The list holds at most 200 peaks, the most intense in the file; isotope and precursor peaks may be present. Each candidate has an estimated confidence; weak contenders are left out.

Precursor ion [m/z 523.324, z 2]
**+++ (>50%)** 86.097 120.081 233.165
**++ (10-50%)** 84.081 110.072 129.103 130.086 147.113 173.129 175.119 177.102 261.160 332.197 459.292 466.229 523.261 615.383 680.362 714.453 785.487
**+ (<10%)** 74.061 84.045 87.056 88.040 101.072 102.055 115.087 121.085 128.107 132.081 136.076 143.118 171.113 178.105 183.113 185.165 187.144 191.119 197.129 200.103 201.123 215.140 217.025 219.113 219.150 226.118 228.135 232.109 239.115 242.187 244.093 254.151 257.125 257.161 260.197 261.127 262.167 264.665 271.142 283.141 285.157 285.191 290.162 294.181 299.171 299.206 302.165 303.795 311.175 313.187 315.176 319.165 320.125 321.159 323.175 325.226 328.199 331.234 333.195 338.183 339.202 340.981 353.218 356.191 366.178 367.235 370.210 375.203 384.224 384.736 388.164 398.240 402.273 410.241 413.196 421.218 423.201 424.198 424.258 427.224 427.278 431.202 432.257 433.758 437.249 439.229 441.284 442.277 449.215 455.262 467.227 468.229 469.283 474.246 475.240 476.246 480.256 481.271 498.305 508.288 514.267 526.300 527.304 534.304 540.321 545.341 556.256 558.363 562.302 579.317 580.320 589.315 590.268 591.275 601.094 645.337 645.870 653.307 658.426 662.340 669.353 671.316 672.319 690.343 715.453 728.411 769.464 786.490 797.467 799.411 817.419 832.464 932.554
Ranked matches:
  IFAVGVGAALK (99%)
PTMs: none; Formula: C50H84N12O12; Intensity explained: 56%; Bonds covered: 10 of 10; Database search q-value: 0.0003; Protein: Collagen, type XXII, alpha 1 (Col22a1, E9Q7P1); Location: 181-191; Organism: Mus musculus
Peak labels: 147.113 is y1 | 260.197 is y2 | 331.234 is y3 | 402.273 is y4 | 459.292 is y5 | 558.363 is y6 | 615.383 is y7 | 714.453 is y8 | 785.487 is y9 | 932.554 is y10 | 261.160 is b2 | 332.197 is b3 | 129.103 is y1-H2O | 130.086 is y1-NH3 | 242.187 is y2-H2O | 384.736 is y9-NH3++ | 233.165 is a2 | 143.118 is int. AV-CO | 171.113 is int. AV | 191.119 is int. FA-CO | 200.103 is int. GAA | 219.113 is int. FA | 228.135 is int. AVG | 285.157 is int. GVGA | 299.171 is int. VGAA | 313.187 is int. VGVG | 375.203 is int. FAVG | 84.081 is imm(K-NH3) | 86.097 is imm(L/I) | 120.081 is imm(F) | 121.085 is imm(F) 13C | 715.453 is y8 13C | 786.490 is y9 13C

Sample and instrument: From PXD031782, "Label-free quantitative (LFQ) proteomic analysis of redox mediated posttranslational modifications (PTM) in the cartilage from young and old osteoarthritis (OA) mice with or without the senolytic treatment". Biological source: Mus musculus. Sample details: strain: C57BL/6; material: knee joint cartilage; health: osteoarthritis (anterior cruciate ligament transection). The protease used was trypsin. Acquisition instrument: Q Exactive HF.